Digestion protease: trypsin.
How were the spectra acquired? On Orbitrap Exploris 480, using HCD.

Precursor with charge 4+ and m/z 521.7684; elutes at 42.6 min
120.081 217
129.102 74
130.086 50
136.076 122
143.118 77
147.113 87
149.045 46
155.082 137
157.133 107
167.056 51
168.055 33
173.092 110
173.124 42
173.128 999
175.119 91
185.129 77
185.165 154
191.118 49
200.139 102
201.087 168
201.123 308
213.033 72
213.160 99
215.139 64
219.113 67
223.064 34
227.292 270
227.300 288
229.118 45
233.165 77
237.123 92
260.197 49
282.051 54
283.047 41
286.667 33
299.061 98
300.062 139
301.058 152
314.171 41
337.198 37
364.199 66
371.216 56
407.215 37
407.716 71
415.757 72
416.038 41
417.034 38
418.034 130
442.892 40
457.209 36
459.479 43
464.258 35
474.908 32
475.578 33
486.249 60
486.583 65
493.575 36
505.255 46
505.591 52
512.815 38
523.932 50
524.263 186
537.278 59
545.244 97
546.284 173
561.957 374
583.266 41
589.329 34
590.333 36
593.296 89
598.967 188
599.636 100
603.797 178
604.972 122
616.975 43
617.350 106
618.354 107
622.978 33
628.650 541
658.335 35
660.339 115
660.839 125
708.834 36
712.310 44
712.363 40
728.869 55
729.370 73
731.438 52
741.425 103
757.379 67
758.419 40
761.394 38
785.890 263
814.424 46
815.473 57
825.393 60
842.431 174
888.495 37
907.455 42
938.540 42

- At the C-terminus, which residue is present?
  It is arginine (R).

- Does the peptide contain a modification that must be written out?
  Modifications to report: none.

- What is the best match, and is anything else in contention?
  SLAELGGHLDQQVEEFRR
Assignment confidence: 99%

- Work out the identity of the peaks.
  175.119	y1
546.284	y8²⁺
603.797	y9²⁺
660.339	y10²⁺
728.869	y11²⁺
486.249	y11³⁺
757.379	y12²⁺
505.255	y12³⁺
785.890	y13²⁺
524.263	y13³⁺
842.431	y14²⁺
561.957	y14³⁺
604.972	y15³⁺
628.650	y16³⁺
201.123	b2
537.278	y8-H2O²⁺
173.128	a2
157.133	LA-CO internal
173.092	AE-CO internal
185.129	LA internal
201.087	AE internal
229.118	LD internal
314.171	LAE internal
120.081	immonium F
486.583	y11³⁺ 13C
505.591	y12³⁺ 13C
660.839	y10²⁺ 13C
729.370	y11²⁺ 13C

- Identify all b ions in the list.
  b2.

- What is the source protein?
  Apolipoprotein A-IV (APOA4, P06727), residues 288 to 305.